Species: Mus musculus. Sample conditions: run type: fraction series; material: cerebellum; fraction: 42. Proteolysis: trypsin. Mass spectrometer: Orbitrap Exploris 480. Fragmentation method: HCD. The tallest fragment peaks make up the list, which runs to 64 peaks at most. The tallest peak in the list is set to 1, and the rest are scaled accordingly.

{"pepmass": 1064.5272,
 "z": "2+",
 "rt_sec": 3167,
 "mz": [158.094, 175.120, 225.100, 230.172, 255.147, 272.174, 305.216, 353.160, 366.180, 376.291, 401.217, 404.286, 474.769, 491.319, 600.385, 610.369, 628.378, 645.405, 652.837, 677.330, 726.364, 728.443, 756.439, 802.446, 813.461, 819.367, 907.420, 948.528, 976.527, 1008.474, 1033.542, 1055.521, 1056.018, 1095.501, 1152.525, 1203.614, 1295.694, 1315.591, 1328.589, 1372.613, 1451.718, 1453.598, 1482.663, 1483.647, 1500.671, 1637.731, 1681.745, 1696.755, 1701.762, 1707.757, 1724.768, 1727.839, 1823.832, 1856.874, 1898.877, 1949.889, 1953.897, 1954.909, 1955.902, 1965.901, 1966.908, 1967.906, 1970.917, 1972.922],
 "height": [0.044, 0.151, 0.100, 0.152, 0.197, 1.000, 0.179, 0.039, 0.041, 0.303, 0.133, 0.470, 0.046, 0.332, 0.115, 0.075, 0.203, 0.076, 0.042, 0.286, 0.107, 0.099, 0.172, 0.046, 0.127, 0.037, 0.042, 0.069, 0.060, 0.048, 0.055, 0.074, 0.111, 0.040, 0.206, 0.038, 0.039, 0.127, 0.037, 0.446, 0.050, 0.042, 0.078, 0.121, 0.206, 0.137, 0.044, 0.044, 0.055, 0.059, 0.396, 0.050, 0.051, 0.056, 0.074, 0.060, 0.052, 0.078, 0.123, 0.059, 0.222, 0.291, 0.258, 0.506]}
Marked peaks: 158.094 y1-NH3, 175.120 y1, 225.100 internal SH, 255.147 y2-NH3, 272.174 y2, 305.216 whole tag, 353.160 internal SHQ, 376.291 a1, 401.217 y3, 404.286 b1, 491.319 b2, 600.385 a3, 610.369 b3-H2O, 628.378 b3, 652.837 b10-H2O(2+), 677.330 y5, 726.364 b11(2+), 728.443 a4, 756.439 b4, 813.461 b5, 819.367 y14(2+), 907.420 y7, 948.528 a6, 976.527 b6, 1008.474 y8, 1033.542 b7, 1055.521 precursor-H2O(2+), 1056.018 precursor-NH3(2+), 1095.501 y9, 1152.525 y10, 1203.614 b9-H2O, 1315.591 y11, 1372.613 y12, 1451.718 b11, 1482.663 y13-H2O, 1483.647 y13-NH3, 1500.671 y13, 1637.731 y14, 1724.768 y15, 1727.839 b13, 1856.874 b14
Match: (tmtpro)-VSHQGYGSTTEFEEPR
Match probability: 0.99
Competing matches: -
Chemical formula: C86[13C]7H139N23[15N]2O32; Calculated mass: 2127.0194 Da; Precursor mass error: +9.6 ppm; Explained intensity: 73%; Backbone bonds with an ion: 13 of 15; From protein: Alpha-2-macroglobulin receptor-associated protein (Lrpap1, P55302); Protein positions: 244-259; Taxon: Mus musculus